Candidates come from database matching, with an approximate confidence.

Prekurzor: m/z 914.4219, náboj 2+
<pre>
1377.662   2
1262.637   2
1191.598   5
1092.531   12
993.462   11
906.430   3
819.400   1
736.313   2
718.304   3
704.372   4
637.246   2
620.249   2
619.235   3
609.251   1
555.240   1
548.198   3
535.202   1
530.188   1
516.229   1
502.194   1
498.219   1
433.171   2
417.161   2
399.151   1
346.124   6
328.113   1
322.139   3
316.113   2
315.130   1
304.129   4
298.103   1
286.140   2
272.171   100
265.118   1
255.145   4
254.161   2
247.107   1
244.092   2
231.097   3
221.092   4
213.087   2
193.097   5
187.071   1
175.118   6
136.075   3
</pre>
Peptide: GYTEDAVVSSDFLGDPR (confident, 99%)
Molecular formula: C79H118N20O30
Monoisotopic mass: 1826.8323 Da
Precursor mass error: -1.7 ppm
Share of listed intensity explained: 94%
Backbone bonds with an ion: 12 of 16
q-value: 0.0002
Cleavage: one end was not made by the enzyme
Order not shown by the fragments: G1-Y2, F12-D15
Annotation: 175.118 -> y1 | 272.171 -> y2 | 704.372 -> y6 | 819.400 -> y7 | 906.430 -> y8 | 993.462 -> y9 | 1092.531 -> y10 | 1191.598 -> y11 | 1262.637 -> y12 | 1377.662 -> y13 | 221.092 -> b2 | 322.139 -> b3 | 637.246 -> b6 | 736.313 -> b7 | 254.161 -> y2-H2O | 255.145 -> y2-NH3 | 304.129 -> b3-H2O | 433.171 -> b4-H2O | 548.198 -> b5-H2O | 619.235 -> b6-H2O | 718.304 -> b7-H2O | 193.097 -> a2 | 609.251 -> a6 | 187.071 -> internal DA | 213.087 -> internal DP | 231.097 -> internal TE | 247.107 -> internal YT-H2O | 265.118 -> internal YT | 286.140 -> internal DAV | 298.103 -> internal EDA-H2O | 316.113 -> internal EDA | 328.113 -> internal TED-H2O | 346.124 -> internal TED | 417.161 -> internal TEDA | 136.075 -> Y immonium

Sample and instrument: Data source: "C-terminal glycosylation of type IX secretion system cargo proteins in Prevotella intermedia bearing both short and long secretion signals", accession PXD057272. The biological material was derived from Prevotella intermedia ATCC 25611 = DSM 20706. Peptides were produced with trypsin as the protease. Tandem mass spectra were obtained on Orbitrap Fusion Lumos.